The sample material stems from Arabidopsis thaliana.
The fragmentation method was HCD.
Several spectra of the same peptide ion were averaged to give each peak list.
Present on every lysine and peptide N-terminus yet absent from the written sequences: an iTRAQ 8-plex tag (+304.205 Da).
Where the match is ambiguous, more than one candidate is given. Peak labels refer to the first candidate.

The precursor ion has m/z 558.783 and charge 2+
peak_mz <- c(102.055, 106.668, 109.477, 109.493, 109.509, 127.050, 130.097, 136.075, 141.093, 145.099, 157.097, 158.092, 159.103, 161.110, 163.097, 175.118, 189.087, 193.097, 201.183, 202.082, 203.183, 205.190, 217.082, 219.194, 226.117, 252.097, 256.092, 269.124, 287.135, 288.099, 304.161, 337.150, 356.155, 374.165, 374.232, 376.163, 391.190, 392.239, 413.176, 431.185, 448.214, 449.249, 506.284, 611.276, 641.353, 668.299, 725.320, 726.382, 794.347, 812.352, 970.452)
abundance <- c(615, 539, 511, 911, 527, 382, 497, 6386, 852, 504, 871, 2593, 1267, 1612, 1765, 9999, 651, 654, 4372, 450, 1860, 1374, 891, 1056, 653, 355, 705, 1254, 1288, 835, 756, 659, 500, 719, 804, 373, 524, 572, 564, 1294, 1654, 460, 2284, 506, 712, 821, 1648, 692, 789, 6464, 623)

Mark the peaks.
175.118 -> y1 +R, 304.161 -> y2 +E, 391.190 -> y3 +S, 448.214 -> y4 +G, 611.276 -> y5 +Y, 668.299 -> y6 +G, 725.320 -> y7 +G, 392.239 -> b1 +S, 506.284 -> b3 +GG, 158.092 -> y1-NH3, 287.135 -> y2-NH3, 374.165 -> y3-NH3, 431.185 -> y4-NH3, 189.087 -> int(SE-CO), 217.082 -> int(SE), 102.055 -> imm E, 136.075 -> imm Y

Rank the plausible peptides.
SGGYGSER [99%]

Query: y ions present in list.
y1, y2, y3, y4, y5, y6 and y7.

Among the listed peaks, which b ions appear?
b1 and b3.

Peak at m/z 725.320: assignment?
At m/z 725.320 the ion is y7, which denotes the last 7 residues (GGYGSER), charge 1+.

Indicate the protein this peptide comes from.
29 kDa ribonucleoprotein, chloroplastic (CP29A, Q43349), residues 191 to 198.